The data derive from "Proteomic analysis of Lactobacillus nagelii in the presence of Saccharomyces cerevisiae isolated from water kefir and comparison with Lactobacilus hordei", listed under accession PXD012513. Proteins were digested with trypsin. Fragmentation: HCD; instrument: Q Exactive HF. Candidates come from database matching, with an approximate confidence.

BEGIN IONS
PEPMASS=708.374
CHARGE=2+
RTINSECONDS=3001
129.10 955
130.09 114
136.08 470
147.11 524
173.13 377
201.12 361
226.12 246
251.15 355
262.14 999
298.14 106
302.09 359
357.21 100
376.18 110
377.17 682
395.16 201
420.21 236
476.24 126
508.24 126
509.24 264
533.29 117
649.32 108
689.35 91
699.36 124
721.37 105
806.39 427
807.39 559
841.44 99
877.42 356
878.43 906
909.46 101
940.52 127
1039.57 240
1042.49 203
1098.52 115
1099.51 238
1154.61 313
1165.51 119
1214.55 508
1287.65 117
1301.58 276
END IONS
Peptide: KLDEQLNVVN(deam)DK (very strong, 99%)
PTMs: deamidation on N10
Calculated mass: 1414.7304 Da
Intensity explained: 40%
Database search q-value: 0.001
Organism: Liquorilactobacillus hordei
Ion assignments:
129.10 → y1-H2O
130.09 → y1-NH3
147.11 → y1
262.14 → y2
357.21 → b3
377.17 → y3
476.24 → y4
689.35 → y6
699.36 → precursor-H2O²⁺
841.44 → b7
940.52 → b8
1039.57 → b9
1042.49 → y9-NH3
1154.61 → b10
1287.65 → y11